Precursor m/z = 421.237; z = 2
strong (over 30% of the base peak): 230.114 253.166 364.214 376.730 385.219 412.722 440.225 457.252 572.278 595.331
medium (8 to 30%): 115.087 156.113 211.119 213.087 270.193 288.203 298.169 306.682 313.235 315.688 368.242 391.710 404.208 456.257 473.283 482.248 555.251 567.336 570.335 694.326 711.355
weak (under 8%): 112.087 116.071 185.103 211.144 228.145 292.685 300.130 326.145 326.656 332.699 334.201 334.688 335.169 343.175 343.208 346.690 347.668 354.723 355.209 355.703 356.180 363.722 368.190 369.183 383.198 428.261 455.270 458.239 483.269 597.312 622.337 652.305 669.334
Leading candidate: LRDARPN
Estimated confidence: 0.98
Other contenders: n/a
Molecular formula: C34H60N14O11; Theoretical neutral mass: 840.4566 Da; Intensity explained: 56%; Cleavages seen: 5 of 6; Protein's organism: Haloferax volcanii; Measured neutral mass: 840.459 Da; Peptide ends: one end was not made by the enzyme
Identified fragments: 230.114 [y2], 457.252 [y4], 572.278 [y5], 270.193 [b2], 385.219 [b3], 456.257 [b4], 306.682 [b5++], 355.209 [b6++], 213.087 [y2-NH3], 440.225 [y4-NH3], 555.251 [y5-NH3], 711.355 [y6-NH3], 356.180 [y6-NH3++], 253.166 [b2-NH3], 368.190 [b3-NH3], 595.331 [b5-NH3], 298.169 [b5-NH3++], 428.261 [a4], 412.722 [prec-NH3++], 228.145 [int(AR)], 343.175 [int(RDA)], 112.087 [imm(R-NH3)]

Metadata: Material from Haloferax volcanii was analysed. Conditions of this sample: material: cytoplasmic extract, nickel affinity eluate; extract: His6-tag co-affinity isolation, tryptic digest. The proteins had been digested by trypsin. Acquired on LTQ Orbitrap Velos with HCD.